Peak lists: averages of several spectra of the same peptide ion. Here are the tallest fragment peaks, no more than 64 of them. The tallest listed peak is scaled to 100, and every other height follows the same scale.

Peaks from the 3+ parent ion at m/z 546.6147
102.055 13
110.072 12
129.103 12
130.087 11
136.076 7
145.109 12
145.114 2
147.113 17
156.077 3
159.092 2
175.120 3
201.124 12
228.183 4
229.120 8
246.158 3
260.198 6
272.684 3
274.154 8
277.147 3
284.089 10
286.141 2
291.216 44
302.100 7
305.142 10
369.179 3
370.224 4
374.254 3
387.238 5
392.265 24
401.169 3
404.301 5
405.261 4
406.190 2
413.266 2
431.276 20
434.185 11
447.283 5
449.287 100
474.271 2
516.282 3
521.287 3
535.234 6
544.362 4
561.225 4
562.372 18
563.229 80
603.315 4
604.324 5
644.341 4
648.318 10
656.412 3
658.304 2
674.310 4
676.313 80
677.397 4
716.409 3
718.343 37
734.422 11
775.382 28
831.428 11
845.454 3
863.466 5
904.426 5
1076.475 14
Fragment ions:
449.287,y3
676.313,b4
563.229,b3
291.216,y1
775.382,b5
392.265,y2
431.276,y3-H2O
562.372,y4
1076.475,b8
102.055,imm. E
201.124,VE-CO internal
145.109,tag ion
434.185,b2
734.422,y6
284.089,EGD-H2O internal
305.142,b1
648.318,a4
229.120,VE internal
302.100,EGD internal
535.234,a3
904.426,b6
863.466,y7
544.362,y4-H2O
677.397,y5
716.409,y6-H2O
845.454,y7-H2O
401.169,VEGD internal
277.147,a1
374.254,y2-H2O
272.684,y4-H2O++
406.190,a2
658.304,b4-H2O
286.141,VEG internal
Top candidate: [+144.1021]-C[+57.0215]EEIVEGDIGTK[+144.1021] [almost certain, 99%]
Calculated mass: 1636.8222 Da | Backbone bonds with an ion: 11 of 11

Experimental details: The sample was taken from Plasmodium falciparum. The experiment used HCD for fragmentation.